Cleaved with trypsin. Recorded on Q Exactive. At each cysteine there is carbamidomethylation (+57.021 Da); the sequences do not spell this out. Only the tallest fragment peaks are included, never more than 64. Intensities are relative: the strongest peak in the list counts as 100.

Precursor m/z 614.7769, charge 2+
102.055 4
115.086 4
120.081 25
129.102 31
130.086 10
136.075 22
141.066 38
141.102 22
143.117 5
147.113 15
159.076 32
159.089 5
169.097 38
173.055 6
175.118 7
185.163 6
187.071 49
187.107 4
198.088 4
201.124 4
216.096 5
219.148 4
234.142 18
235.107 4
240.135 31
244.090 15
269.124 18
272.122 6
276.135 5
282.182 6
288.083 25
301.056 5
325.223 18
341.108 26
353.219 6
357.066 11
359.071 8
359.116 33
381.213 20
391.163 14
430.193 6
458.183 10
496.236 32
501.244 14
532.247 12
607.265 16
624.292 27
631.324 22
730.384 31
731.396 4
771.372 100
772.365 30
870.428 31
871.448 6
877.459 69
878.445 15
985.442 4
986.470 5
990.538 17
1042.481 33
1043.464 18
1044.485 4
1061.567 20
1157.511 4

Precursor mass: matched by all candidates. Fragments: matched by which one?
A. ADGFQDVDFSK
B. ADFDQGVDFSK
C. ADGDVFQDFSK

Answer: C
Ion matches (b and y): 9 for A, 7 for B and 13 for C.

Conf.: very strong
Matched peaks: immonium F at 120.081, y1-H2O at 129.102, y1-NH3 at 130.086, y1 at 147.113, a2 at 159.076, DG internal at 173.055, b2 at 187.071, a3 at 216.096, y2 at 234.142, FS internal at 235.107, b3 at 244.090, GDV internal at 272.122, DGD internal at 288.083, b4-H2O at 341.108, b4 at 359.116, y3 at 381.213, a5 at 430.193, b5 at 458.183, y4 at 496.236, y5-NH3 at 607.265, y5 at 624.292, y6 at 771.372, y7 at 870.428, y8 at 985.442, y9 at 1042.481, y10 at 1157.511